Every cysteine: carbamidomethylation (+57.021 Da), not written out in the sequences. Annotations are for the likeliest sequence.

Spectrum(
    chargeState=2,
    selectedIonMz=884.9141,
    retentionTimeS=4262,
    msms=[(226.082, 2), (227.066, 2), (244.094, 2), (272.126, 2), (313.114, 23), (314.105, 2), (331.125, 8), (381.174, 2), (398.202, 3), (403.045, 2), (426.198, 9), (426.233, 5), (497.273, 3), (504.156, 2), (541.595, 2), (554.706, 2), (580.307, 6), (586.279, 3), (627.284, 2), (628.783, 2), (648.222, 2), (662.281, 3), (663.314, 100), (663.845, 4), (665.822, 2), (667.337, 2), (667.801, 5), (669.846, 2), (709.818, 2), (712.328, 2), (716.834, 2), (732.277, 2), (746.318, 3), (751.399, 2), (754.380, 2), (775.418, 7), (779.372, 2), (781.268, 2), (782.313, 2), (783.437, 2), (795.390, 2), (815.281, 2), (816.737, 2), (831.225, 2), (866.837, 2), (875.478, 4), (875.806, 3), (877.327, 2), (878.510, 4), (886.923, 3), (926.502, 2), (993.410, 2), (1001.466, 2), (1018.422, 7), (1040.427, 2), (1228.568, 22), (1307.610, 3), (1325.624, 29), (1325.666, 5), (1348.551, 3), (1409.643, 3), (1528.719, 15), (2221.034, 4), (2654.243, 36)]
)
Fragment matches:
  580.307 y(4)
  1018.422 y(7)
  1228.568 y(9)
  1325.624 y(10)
  663.314 y(10)++
  244.094 b(2)
  331.125 b(3)
  751.399 b(7)
  1307.610 y(10)-H2O
  226.082 b(2)-H2O
  227.066 b(2)-NH3
  313.114 b(3)-H2O
  426.198 b(4)-H2O
  426.233 int(QSIP)
  746.318 int(PPICYD)
Ranked matches:
* DQSIPPICYDYEIR (0.90)
Mods: only the fixed ones | Formula: C78H117N19O26S | Monoisotopic mass: 1767.8138 Da | Error: -0.1 ppm | Share of listed intensity explained: 57% | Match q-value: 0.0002 | Stretches of unproven order: D1-Q2, P6-I7, C8-D10, Y11-R14

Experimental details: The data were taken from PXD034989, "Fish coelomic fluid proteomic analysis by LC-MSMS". The protease here was trypsin. Run on timsTOF Pro.